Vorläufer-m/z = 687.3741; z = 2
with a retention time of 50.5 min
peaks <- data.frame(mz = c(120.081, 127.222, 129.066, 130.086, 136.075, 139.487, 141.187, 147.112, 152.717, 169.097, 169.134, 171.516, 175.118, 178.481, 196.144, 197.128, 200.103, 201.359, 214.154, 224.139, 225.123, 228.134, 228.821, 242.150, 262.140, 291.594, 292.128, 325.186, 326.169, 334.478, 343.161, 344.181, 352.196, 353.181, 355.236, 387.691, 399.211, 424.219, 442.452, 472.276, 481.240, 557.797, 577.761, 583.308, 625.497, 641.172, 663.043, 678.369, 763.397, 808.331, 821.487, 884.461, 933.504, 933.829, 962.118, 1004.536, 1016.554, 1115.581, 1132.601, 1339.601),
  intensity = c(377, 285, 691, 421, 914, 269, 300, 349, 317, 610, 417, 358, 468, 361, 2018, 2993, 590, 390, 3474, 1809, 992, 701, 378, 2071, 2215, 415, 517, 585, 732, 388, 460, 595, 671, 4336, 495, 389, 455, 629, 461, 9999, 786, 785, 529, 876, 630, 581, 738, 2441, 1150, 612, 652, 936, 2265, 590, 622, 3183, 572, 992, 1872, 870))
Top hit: QIQAGLYQPLDK
Assignment confidence: 0.99
Other possibilities: n/a
Molecular formula: C62H100N16O19
Calculated mass: 1372.7351 Da
Bond coverage: 7 of 11
Protein match: Putrescine-binding periplasmic protein (THSYN_07855, A0A2K8UGL1)
Fragment matches: 129.066 -> AG internal; 130.086 -> y1-17; 136.075 -> imm. Y; 147.112 -> y1; 200.103 -> QA internal; 214.154 -> a2; 224.139 -> b2-18; 225.123 -> b2-17; 242.150 -> b2; 262.140 -> y2; 292.128 -> YQ internal; 326.169 -> PLD internal; 352.196 -> b3-18; 353.181 -> b3-17; 424.219 -> b4-17; 472.276 -> y4; 481.240 -> b5-17; 557.797 -> y10-18^2; 583.308 -> y5-17; 678.369 -> precursor-18^2; 763.397 -> y6; 884.461 -> b8-18; 933.504 -> y8; 1004.536 -> y9; 1115.581 -> y10-17; 1132.601 -> y10

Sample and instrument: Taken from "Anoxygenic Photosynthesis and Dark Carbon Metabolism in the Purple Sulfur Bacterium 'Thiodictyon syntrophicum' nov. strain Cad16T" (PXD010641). Biological source: Candidatus Thiodictyon syntrophicum str. Cad16. Sample conditions: strain: Cad16T; genome: GCA_002813775.1; material: cells from in situ dialysis bag culture; medium: autotrophic Pfennig's medium II; setting: Lake Cadagno chemocline, in situ. The proteins had been digested by trypsin. Setup: Q Exactive, HCD.